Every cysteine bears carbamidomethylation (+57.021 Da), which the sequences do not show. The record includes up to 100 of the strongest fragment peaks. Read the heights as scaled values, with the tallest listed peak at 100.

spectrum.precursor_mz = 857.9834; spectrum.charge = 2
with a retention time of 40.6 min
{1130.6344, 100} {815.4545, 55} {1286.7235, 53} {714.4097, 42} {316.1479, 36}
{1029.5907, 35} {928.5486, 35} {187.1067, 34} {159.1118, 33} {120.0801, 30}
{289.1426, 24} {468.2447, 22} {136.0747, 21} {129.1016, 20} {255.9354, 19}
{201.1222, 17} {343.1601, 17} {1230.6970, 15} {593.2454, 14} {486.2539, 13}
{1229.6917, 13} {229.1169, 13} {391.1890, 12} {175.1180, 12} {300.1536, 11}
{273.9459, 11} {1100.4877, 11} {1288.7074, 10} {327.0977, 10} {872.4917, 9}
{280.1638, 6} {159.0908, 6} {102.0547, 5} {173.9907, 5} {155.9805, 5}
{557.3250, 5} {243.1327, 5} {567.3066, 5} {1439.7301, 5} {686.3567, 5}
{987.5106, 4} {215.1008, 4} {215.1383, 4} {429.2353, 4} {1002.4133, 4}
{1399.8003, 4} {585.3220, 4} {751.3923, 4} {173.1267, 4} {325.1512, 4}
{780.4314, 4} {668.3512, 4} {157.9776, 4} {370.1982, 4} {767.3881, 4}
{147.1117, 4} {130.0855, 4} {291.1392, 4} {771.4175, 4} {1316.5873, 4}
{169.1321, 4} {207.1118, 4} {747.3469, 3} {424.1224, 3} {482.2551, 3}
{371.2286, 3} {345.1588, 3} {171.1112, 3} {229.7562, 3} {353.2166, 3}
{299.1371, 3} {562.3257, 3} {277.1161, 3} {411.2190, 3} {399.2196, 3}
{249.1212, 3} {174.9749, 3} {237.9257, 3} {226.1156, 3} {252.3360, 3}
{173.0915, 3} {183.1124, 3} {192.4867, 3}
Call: SVELGVTTITPLLSER, probability 99%
Modifications: none | Mass error: +0.6 ppm | Intensity explained: 64% | Bonds covered: 11 of 15 | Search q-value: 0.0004 | Organism: Vibrio cholerae
Annotation:
mz,ion
102.0547,Imm-E
159.1118,a2
171.1112,int(LG)
173.1267,int(VT-CO)
175.1180,y1
183.1124,int(VT-H2O)
187.1067,b2
201.1222,int(VT)
215.1383,int(TI)
229.1169,int(VE)
243.1327,int(EL)
300.1536,int(ELG)
316.1479,b3
371.2286,int(LGVT)
391.1890,y3
399.2196,int(VELG)
411.2190,b4-H2O
429.2353,b4
468.2447,b5-H2O
486.2539,b5
557.3250,a6
567.3066,b6-H2O
585.3220,b6
668.3512,b7-H2O
714.4097,y6
815.4545,y7
928.5486,y8
1029.5907,y9
1130.6344,y10
1229.6917,y11
1230.6970,y11 M+1
1286.7235,y12
1399.8003,y13

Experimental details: The sample originates from Vibrio cholerae O1 biovar El Tor str. N16961. Conditions of this sample: material: cell lysate immunoprecipitate; genotype: wild type with empty vector control; treatment: anti-FLAG pull-down; medium: LB; time: mid-log phase. Enzymatic digestion was performed using trypsin. Instrument = Q Exactive Plus; fragmentation = HCD.